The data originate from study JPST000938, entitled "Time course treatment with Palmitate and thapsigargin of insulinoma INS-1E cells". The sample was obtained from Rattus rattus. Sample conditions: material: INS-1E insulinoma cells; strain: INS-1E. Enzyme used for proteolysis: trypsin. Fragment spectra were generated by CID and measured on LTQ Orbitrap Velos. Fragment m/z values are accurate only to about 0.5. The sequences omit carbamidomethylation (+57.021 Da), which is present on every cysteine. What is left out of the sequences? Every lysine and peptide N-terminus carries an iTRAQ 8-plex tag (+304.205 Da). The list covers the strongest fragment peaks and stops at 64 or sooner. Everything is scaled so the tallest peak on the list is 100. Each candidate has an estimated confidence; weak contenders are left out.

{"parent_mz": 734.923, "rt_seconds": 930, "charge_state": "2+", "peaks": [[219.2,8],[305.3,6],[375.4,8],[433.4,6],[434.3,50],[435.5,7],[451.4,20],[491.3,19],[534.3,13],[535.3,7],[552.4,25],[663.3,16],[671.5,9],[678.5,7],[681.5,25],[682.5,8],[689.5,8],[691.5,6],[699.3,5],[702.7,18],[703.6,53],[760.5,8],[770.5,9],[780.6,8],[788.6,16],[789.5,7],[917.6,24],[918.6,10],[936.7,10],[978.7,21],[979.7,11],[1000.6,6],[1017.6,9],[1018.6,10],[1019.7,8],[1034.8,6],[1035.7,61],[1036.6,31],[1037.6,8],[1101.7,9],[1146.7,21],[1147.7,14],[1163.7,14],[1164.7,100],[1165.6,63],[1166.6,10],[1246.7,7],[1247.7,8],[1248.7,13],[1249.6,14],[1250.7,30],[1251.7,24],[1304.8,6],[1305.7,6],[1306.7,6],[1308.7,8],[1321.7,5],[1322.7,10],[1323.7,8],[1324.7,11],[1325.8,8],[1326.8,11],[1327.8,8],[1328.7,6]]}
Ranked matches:
#1 EGPTVETK (0.99)
Chemical formula: C50[13C]14H109N15[15N]2O21
Monoisotopic mass: 1467.8394 Da
Matched intensity: 41%
Backbone bonds with an ion: 6 of 7
Observed mass: 1467.831 Da
Fragment matches:
y1	451.4
y2	552.4
y3	681.5
y4	780.6
y6	978.7
y7	1035.7
b1	434.3
b2	491.3
b4	689.5
b5	788.6
b6	917.6
b7	1018.6
y1-H2O	433.4
y7-H2O	1017.6
b4-H2O	671.5
b5-H2O	770.5
b7-H2O	1000.6
a5	760.5
b1 iso1	435.5
y3 iso1	682.5
b5 iso1	789.5
b6 iso1	918.6
y6 iso1	979.7
b7 iso1	1019.7
y7 iso1	1036.6